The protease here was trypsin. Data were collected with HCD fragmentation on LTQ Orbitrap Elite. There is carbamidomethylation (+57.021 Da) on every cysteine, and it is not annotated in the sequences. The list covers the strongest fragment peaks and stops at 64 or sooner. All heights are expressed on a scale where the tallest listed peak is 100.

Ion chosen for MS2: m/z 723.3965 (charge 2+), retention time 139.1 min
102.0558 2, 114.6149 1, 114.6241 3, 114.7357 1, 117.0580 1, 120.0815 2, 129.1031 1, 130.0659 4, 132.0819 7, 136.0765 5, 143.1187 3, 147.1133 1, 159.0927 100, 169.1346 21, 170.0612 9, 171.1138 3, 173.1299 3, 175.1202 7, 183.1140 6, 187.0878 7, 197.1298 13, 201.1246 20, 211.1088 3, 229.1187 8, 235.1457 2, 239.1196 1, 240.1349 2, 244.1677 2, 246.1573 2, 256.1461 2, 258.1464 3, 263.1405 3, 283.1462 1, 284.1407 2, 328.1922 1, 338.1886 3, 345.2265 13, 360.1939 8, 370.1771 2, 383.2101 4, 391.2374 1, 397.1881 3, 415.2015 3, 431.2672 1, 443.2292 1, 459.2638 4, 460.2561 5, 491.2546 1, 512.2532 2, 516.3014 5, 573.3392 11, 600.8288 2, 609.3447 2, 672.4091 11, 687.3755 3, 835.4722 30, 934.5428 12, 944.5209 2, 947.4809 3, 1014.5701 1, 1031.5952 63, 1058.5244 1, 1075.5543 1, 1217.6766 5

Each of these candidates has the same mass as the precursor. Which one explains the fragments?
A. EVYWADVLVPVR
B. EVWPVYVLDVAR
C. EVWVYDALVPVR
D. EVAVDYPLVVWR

The answer is B, EVWPVYVLDVAR. How many b and y ions match? 5 for A, 15 for B, 8 for C and 5 for D.

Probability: 0.99
Explained peaks: a1 102.0558; immonium Y 136.0765; internal VA-CO 143.1187; immonium W 159.0927; internal PV-CO 169.1346; internal VA 171.1138; y1 175.1202; internal PV 197.1298; a2 201.1246; b2-H2O 211.1088; b2 229.1187; internal VY-CO 235.1457; y2 246.1573; internal WP-CO 256.1461; internal VY 263.1405; internal WP 284.1407; y6-NH3++ 328.1922; y3 345.2265; internal PVY 360.1939; internal VWP 383.2101; b3-H2O 397.1881; b3 415.2015; y4-NH3 443.2292; y8-NH3++ 459.2638; y4 460.2561; internal YVLD 491.2546; b4 512.2532; y9++ 516.3014; y5 573.3392; y10-NH3++ 600.8288; y10++ 609.3447; y6 672.4091; internal PVYVLD 687.3755; y7 835.4722; y8 934.5428; y9-NH3 1014.5701; y9 1031.5952; y10 1217.6766